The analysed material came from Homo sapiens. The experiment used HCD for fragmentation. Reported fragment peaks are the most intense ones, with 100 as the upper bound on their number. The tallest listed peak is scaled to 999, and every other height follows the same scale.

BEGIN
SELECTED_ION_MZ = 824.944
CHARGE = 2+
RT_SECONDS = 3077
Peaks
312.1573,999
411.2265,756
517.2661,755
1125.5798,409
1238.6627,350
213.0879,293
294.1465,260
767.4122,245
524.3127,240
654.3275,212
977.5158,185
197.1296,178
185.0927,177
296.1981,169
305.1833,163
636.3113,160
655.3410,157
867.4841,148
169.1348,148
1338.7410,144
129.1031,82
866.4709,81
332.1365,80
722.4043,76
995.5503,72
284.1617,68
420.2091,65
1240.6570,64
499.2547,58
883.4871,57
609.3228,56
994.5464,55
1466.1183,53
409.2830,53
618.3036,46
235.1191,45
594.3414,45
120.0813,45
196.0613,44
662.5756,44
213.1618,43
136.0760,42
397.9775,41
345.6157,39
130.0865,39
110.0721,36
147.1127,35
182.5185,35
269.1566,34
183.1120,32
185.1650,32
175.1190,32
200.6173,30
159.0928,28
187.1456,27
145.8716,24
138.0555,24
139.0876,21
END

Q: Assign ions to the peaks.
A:
imm(H): 110.07
y1-H2O: 129.10
y1-NH3: 130.09
y1: 147.11
PV-CO internal: 169.13
a2: 185.09
VI-CO internal: 185.17
PV internal: 197.13
b2: 213.09
VI internal: 213.16
HP internal: 235.12
a3: 284.16
b3-H2O: 294.15
PVV internal: 296.20
y3: 305.18
b3: 312.16
PVVI internal: 409.28
b4: 411.23
y4: 420.21
y5-H2O: 499.25
y5: 517.27
b5: 524.31
y6-H2O: 636.31
y6: 654.33
b6: 655.34
y7: 767.41
y8: 866.47
y9-NH3: 977.52
y9: 994.55
b9: 995.55
y10: 1125.58
y11: 1238.66

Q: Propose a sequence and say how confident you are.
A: DPVVIMQVIHPDGTK
Estimated confidence: 99%